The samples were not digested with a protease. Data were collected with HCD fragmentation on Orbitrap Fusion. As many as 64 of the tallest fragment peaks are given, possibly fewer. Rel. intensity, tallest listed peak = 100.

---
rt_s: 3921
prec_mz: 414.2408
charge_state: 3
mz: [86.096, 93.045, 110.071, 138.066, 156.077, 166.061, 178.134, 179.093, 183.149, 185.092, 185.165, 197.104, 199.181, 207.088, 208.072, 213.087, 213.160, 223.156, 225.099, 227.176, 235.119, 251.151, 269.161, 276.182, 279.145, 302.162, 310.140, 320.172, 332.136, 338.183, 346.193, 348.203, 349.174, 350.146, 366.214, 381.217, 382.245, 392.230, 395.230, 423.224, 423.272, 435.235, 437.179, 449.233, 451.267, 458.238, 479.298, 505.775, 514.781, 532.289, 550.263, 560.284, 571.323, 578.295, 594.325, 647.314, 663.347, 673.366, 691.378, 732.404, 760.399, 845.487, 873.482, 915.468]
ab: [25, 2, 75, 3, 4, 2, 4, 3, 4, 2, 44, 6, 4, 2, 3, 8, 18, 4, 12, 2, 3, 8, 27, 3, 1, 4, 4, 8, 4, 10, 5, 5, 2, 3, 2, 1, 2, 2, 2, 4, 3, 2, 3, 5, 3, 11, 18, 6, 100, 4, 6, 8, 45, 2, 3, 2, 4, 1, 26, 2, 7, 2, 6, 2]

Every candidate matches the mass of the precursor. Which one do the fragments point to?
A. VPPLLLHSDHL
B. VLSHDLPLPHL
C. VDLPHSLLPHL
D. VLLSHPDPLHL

D fits best.

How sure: secure
Explained peaks:
  269.161 y2
  382.245 y3
  479.298 y4
  594.325 y5
  691.378 y6
  346.193 y6 2+
  915.468 y8
  458.238 y8 2+
  514.781 y9 2+
  571.323 y10 2+
  381.217 y10 3+
  213.160 b2
  251.151 y2-H2O
  673.366 y6-H2O
  449.233 y8-H2O 2+
  505.775 y9-H2O 2+
  185.165 a2
  185.092 internal-PD-CO
  197.104 internal-SH-CO
  199.181 internal-LL-CO
  207.088 internal-SH-H2O
  213.087 internal-PD
  225.099 internal-SH
  227.176 internal-LL
  235.119 internal-HP
  310.140 internal-PDP
  320.172 internal-LSH-H2O
  338.183 internal-LSH
  348.203 internal-PLH
  350.146 internal-HPD
  423.224 internal-PDPL
  435.235 internal-LSHP
  437.179 internal-SHPD
  451.267 internal-LLSH
  560.284 internal-PDPLH
  86.096 immonium L/I
  110.071 immonium H